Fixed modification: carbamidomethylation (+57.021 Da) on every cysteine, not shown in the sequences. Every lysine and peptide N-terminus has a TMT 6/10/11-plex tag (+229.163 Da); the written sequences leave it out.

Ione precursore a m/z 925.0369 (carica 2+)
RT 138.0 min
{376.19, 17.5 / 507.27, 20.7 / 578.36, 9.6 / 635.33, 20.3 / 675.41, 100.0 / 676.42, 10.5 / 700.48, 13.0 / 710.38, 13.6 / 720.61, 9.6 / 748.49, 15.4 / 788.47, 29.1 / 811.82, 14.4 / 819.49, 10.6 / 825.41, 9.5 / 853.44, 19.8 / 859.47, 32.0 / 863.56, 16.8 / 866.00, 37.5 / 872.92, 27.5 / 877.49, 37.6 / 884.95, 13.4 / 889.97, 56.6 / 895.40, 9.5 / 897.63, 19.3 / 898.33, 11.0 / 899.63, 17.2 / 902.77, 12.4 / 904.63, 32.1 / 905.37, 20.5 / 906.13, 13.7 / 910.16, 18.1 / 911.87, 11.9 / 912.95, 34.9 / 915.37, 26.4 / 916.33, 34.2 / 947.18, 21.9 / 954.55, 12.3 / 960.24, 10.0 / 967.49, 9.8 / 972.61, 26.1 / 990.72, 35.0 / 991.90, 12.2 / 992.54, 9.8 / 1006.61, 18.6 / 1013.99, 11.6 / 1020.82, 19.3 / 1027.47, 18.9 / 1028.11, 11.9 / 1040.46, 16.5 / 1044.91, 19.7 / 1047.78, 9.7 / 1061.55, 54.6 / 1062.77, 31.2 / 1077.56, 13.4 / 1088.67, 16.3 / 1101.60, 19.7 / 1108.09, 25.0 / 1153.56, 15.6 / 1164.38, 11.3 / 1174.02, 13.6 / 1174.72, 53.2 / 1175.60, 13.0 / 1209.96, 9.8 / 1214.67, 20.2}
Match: NYQLELALPAMK (confidence 99%)
Elemental formula: C79[13C]8H143N17[15N]2O22S | Precursor mass error: +0.4 ppm | Share of listed intensity explained: 38% | Observed mass: 1848.059 Da | Order not fixed by the main ion series: N1-Q3, A10-M11
What each peak is: 376.19 is y(1) | 578.36 is y(3) | 675.41 is y(4) | 788.47 is y(5) | 859.47 is y(6) | 972.61 is y(7) | 1101.60 is y(8) | 1214.67 is y(9) | 635.33 is b(3) | 748.49 is b(4) | 877.49 is b(5) | 1061.55 is b(7) | 1174.72 is b(8) | 507.27 is y(2) or b(2) | 916.33 is prec-H2O++ | 676.42 is y(4) iso1 | 1175.60 is b(8) iso1

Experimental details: Sample species: Homo sapiens. Proteolytic enzyme: trypsin. Mass spectrometer: Orbitrap Fusion. Fragmentation method: CID. Fragment m/z values are accurate only to about 0.5.